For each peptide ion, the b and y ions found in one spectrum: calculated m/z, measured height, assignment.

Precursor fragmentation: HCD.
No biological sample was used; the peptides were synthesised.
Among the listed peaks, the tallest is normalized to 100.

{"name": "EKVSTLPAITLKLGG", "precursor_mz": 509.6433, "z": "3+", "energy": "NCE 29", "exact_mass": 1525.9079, "MZ": [939.55, 869.55, 826.47, 772.49, 701.46, 658.38, 588.37, 545.29, 520.80, 491.82, 487.32, 444.25, 435.28, 413.74, 378.22, 374.24, 357.21, 351.23, 329.69, 294.69, 258.14, 246.14, 133.06], "height": [2, 10, 23, 14, 27, 27, 63, 5, 1, 1, 26, 2, 100, 5, 8, 23, 5, 6, 1, 7, 5, 3, 3], "label": ["b9", "y9", "b8", "y8", "y7", "b6", "y6", "b5", "b10^2+", "y10^2+", "y5", "b4", "y9^2+", "b8^2+", "b7^2+", "y4", "b3", "y7^2+", "b6^2+", "y6^2+", "b2", "y3", "y2"]}

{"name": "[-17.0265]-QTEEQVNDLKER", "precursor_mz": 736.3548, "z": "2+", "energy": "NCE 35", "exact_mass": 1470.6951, "MZ": [1297.59, 1130.58, 1001.54, 927.37, 873.48, 774.41, 698.30, 660.37, 630.31, 599.23, 565.79, 545.34, 501.27, 471.17, 437.24, 432.26, 387.71, 342.13, 304.16, 213.09, 175.12], "height": [1, 8, 23, 1, 66, 100, 7, 25, 3, 11, 5, 50, 6, 37, 5, 27, 4, 34, 27, 16, 29], "label": ["b11", "y9", "y8", "b8", "y7", "y6", "b6", "y5", "y10^2+", "b5", "y9^2+", "y4", "y8^2+", "b4", "y7^2+", "y3", "y6^2+", "b3", "y2", "b2", "y1"]}

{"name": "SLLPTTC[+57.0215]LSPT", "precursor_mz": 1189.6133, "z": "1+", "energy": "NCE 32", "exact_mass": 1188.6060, "MZ": [989.50, 973.50, 886.47, 876.41, 773.39, 678.31, 613.36, 512.31, 411.26, 314.21, 304.15, 217.12, 201.12], "height": [16, 16, 23, 94, 81, 13, 23, 6, 16, 45, 45, 100, 71], "label": ["y9", "b9", "b8", "y8", "b7", "y6", "b6", "b5", "b4", "b3", "y3", "y2", "b2"]}

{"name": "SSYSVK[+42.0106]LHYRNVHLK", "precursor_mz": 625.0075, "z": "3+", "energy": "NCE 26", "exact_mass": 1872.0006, "MZ": [893.49, 849.98, 807.42, 768.44, 738.88, 724.93, 675.39, 632.33, 590.34, 533.80, 465.27, 338.13, 175.07, 147.11], "height": [10, 62, 6, 100, 2, 31, 37, 2, 10, 7, 3, 2, 10, 6], "label": ["y14^2+", "y13^2+", "b7", "y12^2+", "b12^2+", "y11^2+", "y10^2+", "b10^2+", "y9^2+", "y8^2+", "y7^2+", "b3", "b2", "y1"]}

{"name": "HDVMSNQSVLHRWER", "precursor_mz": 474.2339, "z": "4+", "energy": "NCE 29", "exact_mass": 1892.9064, "MZ": [706.36, 684.28, 662.85, 646.34, 605.83, 570.23, 541.80, 498.28, 490.24, 483.20, 448.75, 406.67, 392.20, 352.16, 342.64, 253.09, 175.12], "height": [10, 3, 9, 10, 39, 14, 100, 54, 3, 37, 56, 3, 22, 56, 11, 28, 25], "label": ["y11^2+", "b6", "y10^2+", "y4", "y9^2+", "b5", "y8^2+", "y7^2+", "y3", "b4", "y6^2+", "b7^2+", "y5^2+", "b3", "b6^2+", "b2", "y1"]}

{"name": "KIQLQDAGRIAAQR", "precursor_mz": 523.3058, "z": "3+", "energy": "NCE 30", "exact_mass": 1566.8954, "MZ": [726.41, 720.41, 697.40, 663.87, 599.84, 558.34, 543.29, 505.79, 483.33, 479.26, 445.25, 421.75, 370.24, 242.19, 175.12], "height": [10, 73, 2, 100, 32, 2, 15, 2, 2, 3, 3, 48, 3, 4, 5], "label": ["b6", "y13^2+", "b13^2+", "y12^2+", "y11^2+", "y5", "y10^2+", "b9^2+", "b4", "y9^2+", "y4", "y8^2+", "b3", "b2", "y1"]}

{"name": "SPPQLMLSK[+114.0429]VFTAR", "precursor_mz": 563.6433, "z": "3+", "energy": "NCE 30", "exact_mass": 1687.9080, "MZ": [1279.72, 1166.64, 1035.59, 922.51, 854.44, 835.48, 801.45, 767.41, 752.92, 722.39, 654.33, 640.36, 593.34, 583.82, 523.29, 518.30, 494.27, 461.76, 418.24, 410.20, 347.20, 282.14, 246.16, 185.09, 175.12], "height": [15, 10, 13, 28, 3, 9, 8, 18, 100, 3, 11, 5, 63, 2, 12, 7, 90, 14, 10, 6, 21, 2, 6, 35, 7], "label": ["y10", "y9", "y8", "y7", "b8", "y6", "y13^2+", "b7", "y12^2+", "b12^2+", "b6", "y10^2+", "y5", "y9^2+", "b5", "y8^2+", "y4", "y7^2+", "y6^2+", "b4", "y3", "b3", "y2", "b2", "y1"]}

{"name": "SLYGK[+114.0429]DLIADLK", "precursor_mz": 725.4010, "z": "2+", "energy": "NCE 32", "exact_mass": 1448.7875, "MZ": [1249.68, 1190.61, 1086.62, 1075.58, 1029.59, 1004.54, 891.46, 787.46, 778.37, 681.89, 672.43, 663.35, 625.34, 559.34, 543.81, 515.30, 446.26, 375.22, 364.19, 260.20, 201.12, 147.11], "height": [43, 7, 100, 5, 20, 7, 8, 71, 5, 7, 27, 9, 78, 29, 19, 12, 51, 29, 9, 81, 59, 39], "label": ["y10", "b10", "y9", "b9", "y8", "b8", "b7", "y7", "b6", "y11^2+", "y6", "b5", "y10^2+", "y5", "y9^2+", "y8^2+", "y4", "y3", "b3", "y2", "b2", "y1"]}

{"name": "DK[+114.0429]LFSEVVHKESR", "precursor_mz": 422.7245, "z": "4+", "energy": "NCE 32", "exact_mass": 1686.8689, "MZ": [1070.56, 983.53, 854.48, 755.42, 665.86, 656.35, 609.32, 535.78, 519.29, 492.27, 471.26, 427.75, 406.55, 391.19, 378.21, 358.17, 357.52, 328.68, 262.15, 175.12], "height": [4, 4, 14, 43, 8, 75, 35, 100, 50, 21, 46, 30, 4, 15, 27, 28, 3, 44, 29, 12], "label": ["y9", "y8", "y7", "y6", "y11^2+", "y5", "y10^2+", "y9^2+", "y4", "y8^2+", "b3", "y7^2+", "y10^3+", "y3", "y6^2+", "b2", "y9^3+", "y5^2+", "y2", "y1"]}

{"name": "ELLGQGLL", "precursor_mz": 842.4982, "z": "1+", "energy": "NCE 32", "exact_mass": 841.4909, "MZ": [711.40, 600.37, 598.32, 541.30, 487.29, 430.27, 413.24, 302.21, 245.19, 243.13, 132.10], "height": [12, 22, 41, 14, 16, 38, 32, 16, 11, 100, 7], "label": ["b7", "y6", "b6", "b5", "y5", "y4", "b4", "y3", "y2", "b2", "y1"]}

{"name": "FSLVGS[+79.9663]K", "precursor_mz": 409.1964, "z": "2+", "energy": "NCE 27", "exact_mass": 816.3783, "MZ": [670.32, 583.29, 470.20, 447.26, 371.13, 348.19, 292.15, 235.11, 147.11], "height": [60, 46, 28, 3, 11, 12, 3, 100, 27], "label": ["y6", "y5", "y4", "b4", "y3", "b3", "y5^2+", "b2", "y1"]}